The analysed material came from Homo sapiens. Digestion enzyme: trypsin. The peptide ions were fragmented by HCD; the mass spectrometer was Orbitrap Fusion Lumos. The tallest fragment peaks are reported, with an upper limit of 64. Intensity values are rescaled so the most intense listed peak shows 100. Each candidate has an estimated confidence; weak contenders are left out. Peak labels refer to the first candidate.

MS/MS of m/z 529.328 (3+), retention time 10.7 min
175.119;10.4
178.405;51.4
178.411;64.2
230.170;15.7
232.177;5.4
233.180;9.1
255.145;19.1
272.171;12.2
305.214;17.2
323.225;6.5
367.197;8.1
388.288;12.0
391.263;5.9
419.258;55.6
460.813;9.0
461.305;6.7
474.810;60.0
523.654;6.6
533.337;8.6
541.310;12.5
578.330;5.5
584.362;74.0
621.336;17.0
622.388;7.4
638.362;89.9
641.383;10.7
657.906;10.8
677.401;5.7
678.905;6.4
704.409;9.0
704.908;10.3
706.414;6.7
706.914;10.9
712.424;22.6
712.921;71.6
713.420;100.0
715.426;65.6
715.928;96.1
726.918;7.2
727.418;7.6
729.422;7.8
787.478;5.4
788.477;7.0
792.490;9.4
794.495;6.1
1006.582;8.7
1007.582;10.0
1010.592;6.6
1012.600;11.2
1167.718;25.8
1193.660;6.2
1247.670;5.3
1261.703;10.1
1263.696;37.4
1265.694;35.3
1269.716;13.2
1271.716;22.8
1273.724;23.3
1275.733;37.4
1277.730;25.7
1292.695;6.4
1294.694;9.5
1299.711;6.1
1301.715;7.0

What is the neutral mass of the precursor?
The m/z less the proton mass (1.00728), all multiplied by 3, is 1584.962 Da.

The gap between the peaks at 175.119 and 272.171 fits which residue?
The interval measures 97.052 and matches proline (P), residue mass 97.053.

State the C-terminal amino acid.
It is arginine (R).

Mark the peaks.
175.12 y1 +R; 272.17 y2 +P; 541.31 y5 +PTA; 638.36 y6 +P; 1167.72 y8 +PK[TMTpro]; 584.36 y8^2; 419.26 b1 +[TMTpro]-N; 474.81 b3^2 +PK[TMTpro]; 622.39 b6^2 +PPT; 657.91 b7^2 +A; 255.15 y2-NH3; 621.34 y6-NH3; 391.26 a1; 523.65 prec-NH3^3; 367.20 internal PPTA; 305.21 intact tag

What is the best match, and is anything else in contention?
- [TMTpro]-NPK[TMTpro]PPTAPR | firm, 99%

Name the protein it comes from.
Histone acetyltransferase KAT2A (KAT2A, Q92830), residues 125 to 133.

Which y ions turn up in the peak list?
y1, y2, y5, y6 and y8.

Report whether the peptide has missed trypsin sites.
No.

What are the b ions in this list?
b1, b3, b6 and b7.